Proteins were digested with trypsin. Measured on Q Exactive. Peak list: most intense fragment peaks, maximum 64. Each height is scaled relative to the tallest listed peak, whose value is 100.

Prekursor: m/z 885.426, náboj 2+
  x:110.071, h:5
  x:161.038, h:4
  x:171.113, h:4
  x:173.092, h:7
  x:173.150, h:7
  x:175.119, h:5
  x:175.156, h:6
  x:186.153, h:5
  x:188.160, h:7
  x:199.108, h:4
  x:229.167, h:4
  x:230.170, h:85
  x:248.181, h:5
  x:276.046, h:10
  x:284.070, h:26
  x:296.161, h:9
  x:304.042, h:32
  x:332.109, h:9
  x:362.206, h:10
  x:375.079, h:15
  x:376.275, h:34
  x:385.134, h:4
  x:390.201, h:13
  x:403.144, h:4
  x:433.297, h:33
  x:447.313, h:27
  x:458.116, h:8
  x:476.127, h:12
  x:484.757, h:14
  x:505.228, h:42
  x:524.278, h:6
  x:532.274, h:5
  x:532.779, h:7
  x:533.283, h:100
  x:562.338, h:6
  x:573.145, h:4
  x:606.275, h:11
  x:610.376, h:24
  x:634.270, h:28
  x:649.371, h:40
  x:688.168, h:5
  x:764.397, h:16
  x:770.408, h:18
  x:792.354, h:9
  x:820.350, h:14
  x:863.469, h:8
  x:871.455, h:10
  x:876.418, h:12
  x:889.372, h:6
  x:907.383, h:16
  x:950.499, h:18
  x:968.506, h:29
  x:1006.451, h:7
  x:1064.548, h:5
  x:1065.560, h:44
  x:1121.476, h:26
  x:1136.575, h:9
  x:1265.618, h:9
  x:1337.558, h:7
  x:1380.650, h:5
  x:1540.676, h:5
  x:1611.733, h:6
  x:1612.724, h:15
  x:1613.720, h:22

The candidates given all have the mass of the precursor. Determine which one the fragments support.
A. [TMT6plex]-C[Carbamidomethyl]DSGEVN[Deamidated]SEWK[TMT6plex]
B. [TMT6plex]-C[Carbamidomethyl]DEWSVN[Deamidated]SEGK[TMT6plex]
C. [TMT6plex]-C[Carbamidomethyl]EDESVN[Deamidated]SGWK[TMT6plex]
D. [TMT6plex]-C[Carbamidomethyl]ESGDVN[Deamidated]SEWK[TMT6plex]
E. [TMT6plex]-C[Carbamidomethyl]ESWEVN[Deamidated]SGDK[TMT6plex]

Result: B, [TMT6plex]-C[Carbamidomethyl]DEWSVN[Deamidated]SEGK[TMT6plex]. Series b and y, matched ions: 5 for A, 18 for B, 5 for C, 4 for D and 5 for E.

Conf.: confident, 99%
Peaks accounted for:
intact tag: 230.170
b2: 505.228
y4: 649.371
y1: 376.275
y2: 433.297
b3: 634.270
b7: 1121.476
y7: 950.499
b5: 907.383
y5: 764.397
b4: 820.350
b1: 390.201
prec-H2O++: 876.418
a3: 606.275
a1: 362.206
y9: 1265.618
internal-N[Deamidated]SE: 332.109
y8: 1136.575
a4: 792.354
y6: 863.469
b9: 1337.558
b6: 1006.451
y3: 562.338
b5-H2O: 889.372
y10: 1380.650